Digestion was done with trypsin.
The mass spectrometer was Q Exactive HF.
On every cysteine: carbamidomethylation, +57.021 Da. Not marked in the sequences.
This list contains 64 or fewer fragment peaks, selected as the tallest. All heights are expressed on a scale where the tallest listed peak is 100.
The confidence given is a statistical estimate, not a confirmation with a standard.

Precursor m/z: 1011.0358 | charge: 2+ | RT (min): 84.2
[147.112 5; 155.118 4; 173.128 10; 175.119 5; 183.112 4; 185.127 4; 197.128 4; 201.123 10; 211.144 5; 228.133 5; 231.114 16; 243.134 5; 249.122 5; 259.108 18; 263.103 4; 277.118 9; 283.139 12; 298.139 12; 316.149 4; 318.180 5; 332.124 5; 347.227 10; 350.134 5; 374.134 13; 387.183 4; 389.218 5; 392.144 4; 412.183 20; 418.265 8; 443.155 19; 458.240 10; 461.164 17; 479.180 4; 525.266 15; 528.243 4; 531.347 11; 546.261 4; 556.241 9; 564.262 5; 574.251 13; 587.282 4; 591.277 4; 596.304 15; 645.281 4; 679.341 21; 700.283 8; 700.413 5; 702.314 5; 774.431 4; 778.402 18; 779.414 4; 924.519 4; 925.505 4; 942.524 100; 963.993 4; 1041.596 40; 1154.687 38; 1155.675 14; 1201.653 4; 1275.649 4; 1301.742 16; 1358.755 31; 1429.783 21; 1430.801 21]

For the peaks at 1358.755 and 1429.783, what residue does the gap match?
Gap of 71.028 observed, consistent with residue mass 71.037 for alanine (A).

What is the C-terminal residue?
Lysine [K].

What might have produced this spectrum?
{"EFDSLAGFIVPANELATVK": "99%"}

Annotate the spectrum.
y(1): 147.112
y(3): 347.227
y(4): 418.265
y(5): 531.347
y(7): 774.431
y(9): 942.524
y(10): 1041.596
y(11): 1154.687
y(12): 1301.742
y(13): 1358.755
y(14): 1429.783
b(2): 277.118
b(3): 392.144
b(4): 479.180
y(9)-H2O: 924.519
y(9)-NH3: 925.505
b(2)-H2O: 259.108
b(3)-H2O: 374.134
b(4)-H2O: 461.164
b(5)-H2O: 574.251
b(6)-H2O: 645.281
b(7)-H2O: 702.314
a(2): 249.122
int SL-CO: 173.128
int SL-H2O: 183.112
int LA: 185.127
int VP: 197.128
int SL: 201.123
int EL: 243.134
int FD: 263.103
int PAN: 283.139
int DSL-H2O: 298.139
int DSL: 316.149
int GFI: 318.180
int FDS-H2O: 332.124
int FDS: 350.134
int DSLA: 387.183
int LAGF: 389.218
int PANE: 412.183
int PANEL: 525.266
int PANELA: 596.304

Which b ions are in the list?
b2, b3 and b4.

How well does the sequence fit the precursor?
Using the theoretical m/z of 1011.0331, one obtains an error of +2.6 ppm.

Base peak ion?
Identity of m/z 942.524: y(9) - the last 9 residues (PANELATVK), charge 1+.

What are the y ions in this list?
y1, y3, y4, y5, y7, y9, y10, y11, y12, y13 and y14.